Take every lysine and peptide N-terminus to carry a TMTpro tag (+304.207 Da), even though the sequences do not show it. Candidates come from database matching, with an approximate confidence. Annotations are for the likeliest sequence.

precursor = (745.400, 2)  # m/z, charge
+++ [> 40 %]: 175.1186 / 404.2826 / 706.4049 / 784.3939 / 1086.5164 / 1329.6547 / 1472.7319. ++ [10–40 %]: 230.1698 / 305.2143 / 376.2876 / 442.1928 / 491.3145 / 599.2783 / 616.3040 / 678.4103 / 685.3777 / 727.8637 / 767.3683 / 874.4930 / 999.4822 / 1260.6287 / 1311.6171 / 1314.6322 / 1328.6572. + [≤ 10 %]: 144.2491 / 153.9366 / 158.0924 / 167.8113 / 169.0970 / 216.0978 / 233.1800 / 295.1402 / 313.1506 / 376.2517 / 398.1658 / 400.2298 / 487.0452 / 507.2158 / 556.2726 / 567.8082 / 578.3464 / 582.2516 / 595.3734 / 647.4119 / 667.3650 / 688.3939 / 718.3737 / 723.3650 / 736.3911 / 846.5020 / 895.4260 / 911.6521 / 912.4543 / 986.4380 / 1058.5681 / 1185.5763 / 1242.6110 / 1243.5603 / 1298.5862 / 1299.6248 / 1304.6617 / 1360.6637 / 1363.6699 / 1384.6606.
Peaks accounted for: 158.0924 is y1-NH3 | 169.0970 is int. PA | 175.1186 is y1 | 216.0978 is int. SQ | 295.1402 is int. SQP-H2O | 305.2143 is cleaved tag | 313.1506 is int. SQP | 376.2876 is a1 | 404.2826 is b1 | 442.1928 is int. PSQE | 491.3145 is b2 | 578.3464 is b3 | 599.2783 is y5-NH3 | 616.3040 is y5 | 678.4103 is a4 | 688.3939 is b4-H2O | 706.4049 is b4 | 736.3911 is precursor-H2O(2+) | 767.3683 is y7-NH3 | 784.3939 is y7 | 846.5020 is a6 | 874.4930 is b6 | 895.4260 is y8-NH3 | 912.4543 is y8 | 999.4822 is y9 | 1086.5164 is y10
Shortlist:
1) VSSQPAPSQER (0.99)
Mods: only the fixed ones | Chemical formula: C56[13C]7H105N17[15N]2O22 | Intensity explained: 55% | Bonds covered: 6 of 10 | Neutral mass: 1488.785 Da | Residues the ladder does not order: P5-A6, P7-E10

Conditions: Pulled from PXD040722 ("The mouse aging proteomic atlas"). Biological source: Mus musculus. Sample details: strain: C57BL/6J; genotype: wild type; mixed in run: ages 6, 15, 24 and 30 months. For digestion, trypsin was used. Data acquired on Orbitrap Fusion Lumos.